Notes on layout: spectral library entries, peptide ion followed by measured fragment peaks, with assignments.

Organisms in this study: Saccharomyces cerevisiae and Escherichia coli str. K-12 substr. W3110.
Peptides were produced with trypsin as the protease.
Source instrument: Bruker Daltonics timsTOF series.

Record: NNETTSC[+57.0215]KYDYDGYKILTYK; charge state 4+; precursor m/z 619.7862
1) (251.1045 0.148)
2) (254.0869 0.166)
3) (272.1773 0.148)
4) (283.0502 0.143)
5) (311.1796 0.142)
6) (376.1607 0.165) internal SC[+57.0215]K
7) (411.2278 0.141) y3
8) (415.1977 0.213)
9) (542.3648 0.356)
10) (545.3036 0.141)
11) (555.2965 0.226)
12) (567.2192 0.170) internal C[+57.0215]KYD
13) (599.3163 0.220)
14) (637.3832 0.335)
15) (637.3898 0.604) y5
16) (639.6371 0.197) y15(3+)
17) (640.3089 0.180)
18) (645.3934 0.404)
19) (673.9905 0.223)
20) (688.3137 0.185)
21) (689.8406 0.159) y11(2+)
22) (690.3469 0.198) y11(2+) iso1
23) (695.4180 0.148)
24) (701.3309 0.215)
25) (703.0252 0.224)
26) (707.0034 0.148) y17(3+)
27) (712.3829 0.149)
28) (726.4807 0.260)
29) (730.3208 0.203)
30) (736.3795 0.154)
31) (742.3077 0.145)
32) (744.6858 0.210)
33) (755.3001 0.200)
34) (765.4852 0.156) y6
35) (766.4863 0.273)
36) (829.3932 0.166)
37) (838.4073 0.220)
38) (839.4226 0.165)
39) (841.5096 0.830)
40) (855.4393 0.159)
41) (903.4753 0.296)
42) (959.4938 0.192)
43) (960.4852 0.248)
44) (985.5643 0.626) y8
45) (1026.5923 0.487)
46) (1031.5283 0.186)
47) (1112.5223 0.172)
48) (1151.5388 0.264)
49) (1238.5740 0.540)
50) (1263.6573 0.311) y10
51) (1541.7521 1.000) y12
52) (1584.8599 0.259)
53) (1601.7961 0.201)
54) (1669.8440 0.570) y13
55) (1812.8396 0.174) y14-NH3
56) (1828.8605 0.260)
57) (1829.8236 0.374)
58) (1830.8713 0.285)
59) (1857.8837 0.334)
60) (1915.8085 0.244)
61) (1916.8937 0.750) y15
62) (2017.9470 0.725) y16
63) (2120.0085 0.730)
64) (2354.0532 0.161)
P(correct): 0.99

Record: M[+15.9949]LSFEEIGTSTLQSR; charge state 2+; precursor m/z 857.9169
1) (215.1160 0.069)
2) (233.1354 0.107) a2
3) (262.1247 0.063)
4) (348.1585 0.130) b3
5) (350.1523 0.068)
6) (373.1312 0.062)
7) (390.2049 0.137) y3
8) (431.2352 0.095)
9) (444.2107 0.112)
10) (453.1995 0.073)
11) (477.2176 0.086) b4-H2O
12) (495.2233 0.066) b4
13) (502.2619 0.063)
14) (514.2786 0.061)
15) (574.2148 0.073)
16) (604.3466 0.077) y5
17) (624.2696 0.289) b5
18) (632.2817 0.218)
19) (664.3774 0.064)
20) (691.3734 0.220) y6
21) (732.3538 0.092)
22) (743.3522 0.067)
23) (744.9055 0.106)
24) (745.3985 0.161)
25) (753.3043 0.366) b6
26) (759.3940 0.071)
27) (762.0727 0.065)
28) (790.4073 0.077)
29) (792.4125 0.084) y7
30) (793.3505 0.100)
31) (802.2956 0.071)
32) (825.9211 0.210) precursor-CH4SO(2+)
33) (838.3885 0.073)
34) (839.9115 0.079)
35) (846.4411 0.088)
36) (849.4430 1.000) y8
37) (859.6761 0.063)
38) (866.4045 0.223) b7
39) (868.3693 0.109)
40) (900.0074 0.069)
41) (927.3704 0.073)
42) (928.4459 0.065)
43) (962.5223 0.351) y9
44) (1003.4741 0.073)
45) (1006.4647 0.071) b9-H2O
46) (1024.4590 0.094) b9
47) (1041.8561 0.084)
48) (1048.5137 0.114)
49) (1074.5038 0.110)
50) (1075.5338 0.119)
51) (1091.5636 0.186) y10
52) (1091.6038 0.061)
53) (1092.5902 0.067)
54) (1094.4069 0.083)
55) (1200.5381 0.114)
56) (1220.6025 0.284) y11
57) (1455.7216 0.083)
58) (1490.6180 0.128)
59) (1528.6116 0.111)
60) (1577.7765 0.124)
61) (1603.7826 0.276)
62) (1696.8135 0.492)
63) (1713.7079 0.109)
64) (1716.8556 0.735)
P(correct): 0.99

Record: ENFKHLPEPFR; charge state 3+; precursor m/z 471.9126
1) (218.1045 0.049)
2) (223.1575 0.040)
3) (231.1276 0.187)
4) (231.1353 0.032)
5) (244.0976 0.047) b2
6) (245.0912 0.051)
7) (287.1743 0.038)
8) (289.2041 0.030)
9) (300.1292 0.033)
10) (305.1613 0.042) y2-NH3
11) (323.1722 0.066) y5(2+)
12) (326.1377 0.034)
13) (346.1877 0.036)
14) (351.1986 0.035)
15) (359.2044 0.048)
16) (361.1434 0.030)
17) (362.1968 0.034)
18) (369.2397 0.061)
19) (375.1744 0.052)
20) (379.2366 0.051)
21) (402.2137 0.176) y3-NH3
22) (403.1599 0.031)
23) (419.2412 0.776) y3
24) (421.1750 0.034)
25) (423.2229 0.061)
26) (439.1991 0.031)
27) (443.1890 0.032)
28) (443.2296 0.040)
29) (450.2273 0.039)
30) (450.7491 0.031)
31) (482.2376 0.031)
32) (483.2091 0.034)
33) (489.2354 0.036)
34) (495.3133 0.055)
35) (509.2661 0.036)
36) (509.2805 0.040)
37) (518.2466 0.049)
38) (527.2793 0.040)
39) (530.2747 0.089) y4-H2O
40) (531.2551 0.031) y4-NH3
41) (548.2811 0.129) y4
42) (552.3510 0.032)
43) (557.2994 0.037)
44) (559.2381 0.033)
45) (567.2916 0.044)
46) (585.3008 0.044)
47) (609.3054 0.100)
48) (612.3125 0.081)
49) (620.2859 0.057)
50) (620.3000 0.122)
51) (621.2706 0.033)
52) (627.3140 0.105)
53) (628.2996 0.034)
54) (629.2660 0.035)
55) (638.2997 0.110) b5-H2O
56) (642.3815 0.034)
57) (645.3359 1.000) y5
58) (653.3509 0.033)
59) (657.3154 0.044)
60) (678.3041 0.078)
61) (741.4052 0.082) y6-NH3
62) (752.3835 0.044) b6-NH3
63) (758.4219 0.355) y6
64) (895.4828 0.158) y7
P(correct): 0.99

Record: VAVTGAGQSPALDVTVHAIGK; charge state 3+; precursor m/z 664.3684
1) (204.0839 0.131)
2) (388.2570 0.089) y4
3) (397.2094 0.145) internal PALD
4) (415.1913 0.144)
5) (448.2163 0.251)
6) (465.1748 0.184)
7) (488.2642 0.116)
8) (499.1613 0.086)
9) (502.2233 0.149)
10) (525.3141 0.352) y5
11) (531.7684 0.114)
12) (560.2373 0.082)
13) (569.2678 0.126)
14) (577.2582 0.649)
15) (612.2418 0.186)
16) (631.3015 0.123)
17) (631.8055 0.219)
18) (635.2753 0.094)
19) (652.3016 0.122)
20) (654.3677 0.261) y13(2+)
21) (655.9825 0.081)
22) (658.3067 0.085)
23) (686.3275 0.236)
24) (690.3423 0.562)
25) (725.4290 0.452) y7
26) (732.3340 0.381)
27) (747.4125 0.122)
28) (753.3932 0.129) b9-H2O
29) (757.3718 0.084)
30) (761.3801 0.491)
31) (771.4120 0.082)
32) (773.3716 0.132)
33) (810.9357 0.114) y17(2+)
34) (824.4905 0.109) y8
35) (825.5008 0.112) y8 iso1
36) (852.4595 0.079) y18-H2O(2+)
37) (889.4781 0.185)
38) (904.4863 0.159)
39) (932.4245 0.091)
40) (939.5251 0.371) y9
41) (997.4919 0.104)
42) (1052.6079 0.276) y10
43) (1061.5266 0.087)
44) (1086.4371 0.127)
45) (1119.5522 0.098)
46) (1220.6929 1.000) y12
47) (1247.5889 0.107)
48) (1285.5801 0.141)
49) (1289.7397 0.091)
50) (1304.5891 0.213)
51) (1328.6101 0.176)
52) (1528.7623 0.592)
53) (1546.7687 0.103)
54) (1564.8479 0.138)
55) (1602.8698 0.081) y17-H2O
56) (1605.7482 0.102)
57) (1621.8953 0.099)
58) (1686.8730 0.080)
59) (1721.9050 0.479) y18
60) (1751.8160 0.100)
61) (1776.8665 0.434)
62) (1780.7765 0.297)
63) (1975.9564 0.082)
64) (1992.9327 0.597)
P(correct): 0.99